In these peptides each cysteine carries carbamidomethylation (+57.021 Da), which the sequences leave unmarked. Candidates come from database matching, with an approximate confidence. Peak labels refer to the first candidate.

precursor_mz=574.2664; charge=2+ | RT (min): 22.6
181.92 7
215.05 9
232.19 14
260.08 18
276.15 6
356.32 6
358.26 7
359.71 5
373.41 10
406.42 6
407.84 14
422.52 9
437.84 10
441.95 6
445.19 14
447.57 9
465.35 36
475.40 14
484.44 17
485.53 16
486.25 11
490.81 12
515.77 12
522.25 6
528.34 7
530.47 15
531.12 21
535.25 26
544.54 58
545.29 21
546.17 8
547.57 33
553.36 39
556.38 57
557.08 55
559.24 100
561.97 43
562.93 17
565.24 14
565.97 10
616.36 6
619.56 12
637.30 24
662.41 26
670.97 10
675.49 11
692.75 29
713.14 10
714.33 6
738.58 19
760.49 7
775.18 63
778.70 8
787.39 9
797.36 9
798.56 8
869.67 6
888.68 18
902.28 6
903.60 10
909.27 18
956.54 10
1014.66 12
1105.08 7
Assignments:
547.57: y(5)
662.41: y(6)
775.18: y(7)
888.68: y(8)
445.19: y(8)++
260.08: b(2)
373.41: b(3)
486.25: b(4)
738.58: b(6)
356.32: b(3)-NH3
232.19: a(2)
565.24: p-H2O++
Interpretation: CVIIDHGNGY (confident, 99%)
PTMs: only the fixed ones
Monoisotopic mass: 1146.5128 Da
Mass error: +4.7 ppm
Matched intensity: 22%
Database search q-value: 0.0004
Neutral mass: 1146.518 Da
Specificity: one end was not made by the enzyme
Residues whose order the peaks leave open: C1-V2, G7-Y10

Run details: Species listed for the study: Acetobacterium wieringae and Anaerotignum neopropionicum DSM 3847. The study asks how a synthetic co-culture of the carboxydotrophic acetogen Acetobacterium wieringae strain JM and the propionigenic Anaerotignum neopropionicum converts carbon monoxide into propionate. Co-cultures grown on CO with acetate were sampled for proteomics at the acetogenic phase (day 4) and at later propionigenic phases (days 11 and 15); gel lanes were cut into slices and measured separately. Conditions of this sample: strain: Acetobacterium wieringae strain JM + Anaerotignum neopropionicum DSM 3847; material: cell pellet; treatment: carbon monoxide with 20 mM acetate; medium: basal medium with 1 mM formate, 0.1 g/L yeast extract, 20 mM acetate, CO/N2/CO2 (50:30:20) headspace; time: day 15; extract: SDS lysate, in-gel trypsin digest; fraction: gel slice 4. enzyme=trypsin. Note that the data were acquired on LTQ Orbitrap with CID fragmentation. Expect fragment mass errors of up to 0.5 m/z.